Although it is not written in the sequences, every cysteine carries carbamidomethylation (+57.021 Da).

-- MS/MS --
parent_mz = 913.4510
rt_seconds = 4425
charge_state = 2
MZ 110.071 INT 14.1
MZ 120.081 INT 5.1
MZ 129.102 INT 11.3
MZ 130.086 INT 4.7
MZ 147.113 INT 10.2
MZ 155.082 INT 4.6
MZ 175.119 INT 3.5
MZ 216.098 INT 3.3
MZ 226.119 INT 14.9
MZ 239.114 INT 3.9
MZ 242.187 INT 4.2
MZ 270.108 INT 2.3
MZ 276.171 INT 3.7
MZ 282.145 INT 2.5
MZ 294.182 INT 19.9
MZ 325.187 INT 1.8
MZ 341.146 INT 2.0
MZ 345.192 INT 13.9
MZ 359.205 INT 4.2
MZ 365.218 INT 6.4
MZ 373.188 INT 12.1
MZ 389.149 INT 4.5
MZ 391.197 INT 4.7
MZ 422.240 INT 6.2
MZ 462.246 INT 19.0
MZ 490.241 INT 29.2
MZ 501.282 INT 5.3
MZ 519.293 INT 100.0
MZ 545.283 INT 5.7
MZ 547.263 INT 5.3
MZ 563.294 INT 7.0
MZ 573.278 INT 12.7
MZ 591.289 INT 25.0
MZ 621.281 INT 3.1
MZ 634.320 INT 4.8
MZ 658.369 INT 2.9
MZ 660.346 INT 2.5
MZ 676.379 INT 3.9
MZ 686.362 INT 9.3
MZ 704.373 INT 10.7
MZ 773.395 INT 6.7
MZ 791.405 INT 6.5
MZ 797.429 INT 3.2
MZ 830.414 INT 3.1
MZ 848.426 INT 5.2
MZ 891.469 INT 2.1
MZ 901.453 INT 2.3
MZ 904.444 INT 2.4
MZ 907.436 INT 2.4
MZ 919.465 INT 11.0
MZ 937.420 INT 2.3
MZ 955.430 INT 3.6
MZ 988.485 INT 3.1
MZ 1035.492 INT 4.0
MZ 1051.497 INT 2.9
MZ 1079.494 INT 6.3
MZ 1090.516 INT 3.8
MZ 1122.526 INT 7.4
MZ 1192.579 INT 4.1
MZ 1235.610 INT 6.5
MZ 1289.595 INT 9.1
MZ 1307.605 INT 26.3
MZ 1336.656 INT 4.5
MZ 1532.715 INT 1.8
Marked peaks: immonium H at 110.07, immonium F at 120.08, y_1-H2O at 129.10, y_1-NH3 at 130.09, y_1 at 147.11, int(PG) at 155.08, int(SGA) at 216.10, int(PGA) at 226.12, int(HT) at 239.11, int(DPG) at 270.11, y_2-H2O at 276.17, b_3 at 282.15, y_2 at 294.18, int(DPGA) at 341.15, y_3 at 365.22, int(PGAF) at 373.19, int(CLD) at 389.15, y_4 at 422.24, a_5 at 462.25, b_5 at 490.24, y_5 at 519.29, a_6 at 563.29, b_6-H2O at 573.28, b_6 at 591.29, y_6 at 634.32, a_7 at 676.38, b_7-H2O at 686.36, b_7 at 704.37, b_8-H2O at 773.40, b_8 at 791.41, b_9-H2O at 830.41, b_9 at 848.43, a_10 at 891.47, b_10-H2O at 901.45, precursor-H2O++ at 904.44, y_8 at 907.44, b_10 at 919.47, y_10 at 1035.49, a_11 at 1051.50, b_11 at 1079.49, y_11 at 1122.53, b_12 at 1192.58, y_12 at 1235.61, b_13-H2O at 1289.60, b_13 at 1307.61, y_13 at 1336.66, b_16 at 1532.72
Best candidate: (pyro)-QIGAHTLSGACLDPGAFK (very strong)
Modified residues: cyclisation to pyroglutamate on the N-terminus
Molecular formula: C80H124N22O25S
Protein: Electron transfer flavoprotein-ubiquinone oxidoreductase, mitochondrial (ETFDH, Q16134)
Protein's organism: Homo sapiens
Precursor neutral mass: 1824.887 Da

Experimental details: Origin (species): Homo sapiens. The sample: clinical group: histologically normal; time: fetal; material: placenta; extract: basic reversed-phase peptide fractionation; method: basic reversed-phase fractionation, LTQ Orbitrap Elite; fraction: 20. Fragmented using HCD.